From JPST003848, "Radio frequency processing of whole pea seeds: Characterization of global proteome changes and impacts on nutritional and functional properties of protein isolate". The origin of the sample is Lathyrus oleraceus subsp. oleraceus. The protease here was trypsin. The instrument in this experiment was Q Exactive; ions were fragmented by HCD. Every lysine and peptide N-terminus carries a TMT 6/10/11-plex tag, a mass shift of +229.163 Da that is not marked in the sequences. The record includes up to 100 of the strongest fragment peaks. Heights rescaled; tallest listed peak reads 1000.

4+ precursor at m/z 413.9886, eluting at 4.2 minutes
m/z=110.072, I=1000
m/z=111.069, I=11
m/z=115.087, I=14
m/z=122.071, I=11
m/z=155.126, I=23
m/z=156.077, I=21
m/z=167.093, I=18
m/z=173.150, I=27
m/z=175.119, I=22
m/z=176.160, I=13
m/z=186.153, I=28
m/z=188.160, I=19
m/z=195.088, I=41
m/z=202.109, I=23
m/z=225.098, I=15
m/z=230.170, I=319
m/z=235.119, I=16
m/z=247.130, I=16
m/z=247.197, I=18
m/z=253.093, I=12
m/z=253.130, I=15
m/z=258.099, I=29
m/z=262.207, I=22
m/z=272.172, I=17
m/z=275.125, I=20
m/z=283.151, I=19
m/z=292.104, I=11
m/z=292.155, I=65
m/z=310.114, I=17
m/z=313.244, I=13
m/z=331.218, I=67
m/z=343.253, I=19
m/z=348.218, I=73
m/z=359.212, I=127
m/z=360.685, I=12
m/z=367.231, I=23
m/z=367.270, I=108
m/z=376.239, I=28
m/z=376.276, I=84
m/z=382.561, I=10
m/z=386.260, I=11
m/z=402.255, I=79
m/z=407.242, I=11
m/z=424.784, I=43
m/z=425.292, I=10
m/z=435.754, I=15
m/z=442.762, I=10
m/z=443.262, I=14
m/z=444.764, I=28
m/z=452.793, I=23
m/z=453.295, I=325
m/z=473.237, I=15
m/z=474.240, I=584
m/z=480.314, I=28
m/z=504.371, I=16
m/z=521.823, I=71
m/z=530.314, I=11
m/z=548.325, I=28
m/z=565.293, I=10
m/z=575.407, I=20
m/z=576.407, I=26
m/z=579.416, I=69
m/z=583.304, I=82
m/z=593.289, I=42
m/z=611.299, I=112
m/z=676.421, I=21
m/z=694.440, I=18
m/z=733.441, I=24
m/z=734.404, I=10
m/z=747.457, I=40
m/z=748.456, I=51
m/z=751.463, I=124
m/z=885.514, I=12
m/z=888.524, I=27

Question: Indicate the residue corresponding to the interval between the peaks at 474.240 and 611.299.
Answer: Spacing 137.059 -> histidine (H), residue mass 137.059.

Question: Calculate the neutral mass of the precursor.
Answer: 1651.925 Da, the result of (m/z minus 1.00728) times 4.

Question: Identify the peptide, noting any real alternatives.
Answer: EDHHGDKK (0.99)

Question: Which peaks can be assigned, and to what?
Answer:
imm(H)	110.072
internal HG-CO	167.093
internal HG	195.088
internal DH-CO	225.098
tag ion	230.170
internal HH-CO	247.130
internal DH	253.093
internal HH	275.125
internal HGD	310.114
a1	331.218
y5^3+	348.218
b1	359.212
y2^2+	367.270
y1	376.276
y3^2+	424.784
y4^2+	453.295
b2	474.240
y5^2+	521.823
internal GDK	530.314
a3	583.304
b3-H2O	593.289
b3	611.299

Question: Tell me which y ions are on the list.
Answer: y1, y2, y3, y4 and y5.

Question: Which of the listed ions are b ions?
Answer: b1, b2 and b3.

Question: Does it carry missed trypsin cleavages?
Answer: The peptide has 1, after K7.